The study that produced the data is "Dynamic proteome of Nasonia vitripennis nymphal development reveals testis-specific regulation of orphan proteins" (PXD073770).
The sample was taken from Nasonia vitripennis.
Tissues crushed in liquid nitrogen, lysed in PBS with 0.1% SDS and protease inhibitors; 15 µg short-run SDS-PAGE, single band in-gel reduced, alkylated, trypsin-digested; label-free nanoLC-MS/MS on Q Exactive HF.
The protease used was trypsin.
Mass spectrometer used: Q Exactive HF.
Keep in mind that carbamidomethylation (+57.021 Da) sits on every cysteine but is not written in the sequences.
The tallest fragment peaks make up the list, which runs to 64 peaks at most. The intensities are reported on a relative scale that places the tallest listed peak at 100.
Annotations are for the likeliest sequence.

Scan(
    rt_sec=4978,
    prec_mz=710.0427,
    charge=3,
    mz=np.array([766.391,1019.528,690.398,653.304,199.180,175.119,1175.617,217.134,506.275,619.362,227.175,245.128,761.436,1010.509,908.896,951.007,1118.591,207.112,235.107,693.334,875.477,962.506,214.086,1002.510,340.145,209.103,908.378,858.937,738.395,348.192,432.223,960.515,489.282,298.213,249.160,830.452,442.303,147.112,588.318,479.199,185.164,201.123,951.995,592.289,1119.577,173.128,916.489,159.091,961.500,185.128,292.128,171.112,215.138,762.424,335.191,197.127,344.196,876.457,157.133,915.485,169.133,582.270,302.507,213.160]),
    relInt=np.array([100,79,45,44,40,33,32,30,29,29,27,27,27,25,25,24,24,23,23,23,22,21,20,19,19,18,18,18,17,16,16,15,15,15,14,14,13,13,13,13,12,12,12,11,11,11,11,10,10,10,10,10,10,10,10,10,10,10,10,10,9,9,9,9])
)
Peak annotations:
157.13 internal-AL-CO
173.13 internal-LS-CO
175.12 y1
185.13 internal-AL
201.12 internal-LS
209.10 b2
245.13 y4-NH3 2+
340.15 b3
344.20 internal-PFV
432.22 b8 2+
506.28 y4
582.27 b5
619.36 y5
653.30 b6
690.40 y6
738.40 y14 2+
761.44 y7
766.39 b7
875.48 y8
952.00 y18-NH3 2+
960.52 y18 2+
962.51 y9
1002.51 y10-NH3
1010.51 b9
1019.53 y10
1118.59 y11
Assignment: AHMLEALPFVGSNAALSLMR (0.99)
Modifications: none
Calculated monoisotopic mass: 2127.0969 Da